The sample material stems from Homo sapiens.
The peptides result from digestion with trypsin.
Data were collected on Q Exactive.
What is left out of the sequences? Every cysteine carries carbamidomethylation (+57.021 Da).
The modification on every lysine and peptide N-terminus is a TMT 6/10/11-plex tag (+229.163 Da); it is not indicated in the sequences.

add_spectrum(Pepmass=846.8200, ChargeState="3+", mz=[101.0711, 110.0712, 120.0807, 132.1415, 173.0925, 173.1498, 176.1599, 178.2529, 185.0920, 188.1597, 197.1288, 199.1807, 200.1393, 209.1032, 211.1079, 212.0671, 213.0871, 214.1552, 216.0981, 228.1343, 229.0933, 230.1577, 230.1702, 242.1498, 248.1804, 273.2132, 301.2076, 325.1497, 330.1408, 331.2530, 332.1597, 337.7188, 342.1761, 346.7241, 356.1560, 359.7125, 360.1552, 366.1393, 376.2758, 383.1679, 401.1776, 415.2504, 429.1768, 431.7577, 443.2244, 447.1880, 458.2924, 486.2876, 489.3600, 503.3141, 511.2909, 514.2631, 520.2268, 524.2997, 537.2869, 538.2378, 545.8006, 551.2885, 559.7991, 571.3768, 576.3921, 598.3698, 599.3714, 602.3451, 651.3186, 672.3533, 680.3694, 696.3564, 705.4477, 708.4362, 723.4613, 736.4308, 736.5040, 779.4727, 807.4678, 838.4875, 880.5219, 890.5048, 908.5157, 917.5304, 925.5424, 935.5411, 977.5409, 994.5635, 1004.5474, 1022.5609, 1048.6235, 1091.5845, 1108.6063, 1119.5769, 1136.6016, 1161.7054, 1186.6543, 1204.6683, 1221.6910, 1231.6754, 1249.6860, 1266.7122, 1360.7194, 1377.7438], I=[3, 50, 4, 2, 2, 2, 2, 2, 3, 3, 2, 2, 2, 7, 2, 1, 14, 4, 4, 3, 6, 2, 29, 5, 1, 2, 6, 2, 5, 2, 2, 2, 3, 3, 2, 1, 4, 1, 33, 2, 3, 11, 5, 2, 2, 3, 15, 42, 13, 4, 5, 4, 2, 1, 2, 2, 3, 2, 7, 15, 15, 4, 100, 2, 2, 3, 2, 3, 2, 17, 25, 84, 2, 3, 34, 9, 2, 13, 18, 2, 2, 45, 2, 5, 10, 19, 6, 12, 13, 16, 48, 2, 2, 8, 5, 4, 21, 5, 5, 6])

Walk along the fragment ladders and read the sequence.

Precursor (3+) at m/z 846.8200: neutral mass 2537.438 Da.

y series, read from the C-terminus, starting from water plus a proton (19.018):
y1 376.2758: +357.2580 = K(+229.16)
y2 489.3600: +113.0842 = L/I
y3 576.3921: +87.0321 = S
y4 723.4613: +147.0692 = F
y5 838.4875: +115.0262 = D
y6 935.5411: +97.0536 = P
y7 1048.6235: +113.0824 = L/I
y8 1161.7054: +113.0819 = L/I
Remainder from the last y ion to MH+: 1376.74 = residues not identified by this step

b ladder, read from the N-terminal end, beginning with a proton (1.007):
b1 301.2076: +300.2003 = A with the terminal +229.16
b2 415.2504: +114.0428 = N
b3 486.2876: +71.0372 = A
b4 599.3714: +113.0838 = L/I
b5 736.4308: +137.0594 = H
b6 807.4678: +71.0370 = A
b7 908.5157: +101.0479 = T
b8 1022.5609: +114.0452 = N
b9 1136.6016: +114.0407 = N
b10 1249.6860: +113.0844 = L/I
b11 1377.7438: +128.0578 = Q

The peptide matched here is ANALHATNNLQIIPDFSLK; its mass is calculated as 2537.437 Da. Telling L from I takes more than these masses.

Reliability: 0.99
What each peak is: 376.2758 = y1; 489.3600 = y2; 576.3921 = y3; 723.4613 = y4; 838.4875 = y5; 935.5411 = y6; 1048.6235 = y7; 1161.7054 = y8; 301.2076 = b1; 415.2504 = b2; 486.2876 = b3; 599.3714 = b4; 736.4308 = b5; 807.4678 = b6; 908.5157 = b7; 1022.5609 = b8; 1136.6016 = b9; 1249.6860 = b10; 1377.7438 = b11; 705.4477 = y4-H2O; 917.5304 = y6-H2O; 359.7125 = b5-H2O++; 890.5048 = b7-H2O; 1004.5474 = b8-H2O; 1119.5769 = b9-NH3; 559.7991 = b9-H2O++; 1231.6754 = b10-H2O; 1360.7194 = b11-NH3; 680.3694 = b11-H2O++; 273.2132 = a1; 458.2924 = a3; 571.3768 = a4; 708.4362 = a5; 779.4727 = a6; 880.5219 = a7; 994.5635 = a8; 1108.6063 = a9; 1221.6910 = a10; 173.0925 = internal AT; 185.0920 = internal PD-CO; 200.1393 = internal NL-CO; 209.1032 = internal HA; 213.0871 = internal PD; 214.1552 = internal LQ-CO; 216.0981 = internal TN; 228.1343 = internal NL; 229.0933 = internal NN; 242.1498 = internal LQ; 330.1408 = internal TNN; 342.1761 = internal NNL; 360.1552 = internal PDF; 401.1776 = internal ATNN; 443.2244 = internal TNNL; 447.1880 = internal PDFS; 101.0711 = imm Q; 110.0712 = imm H; 120.0807 = imm F; 230.1702 = tag ion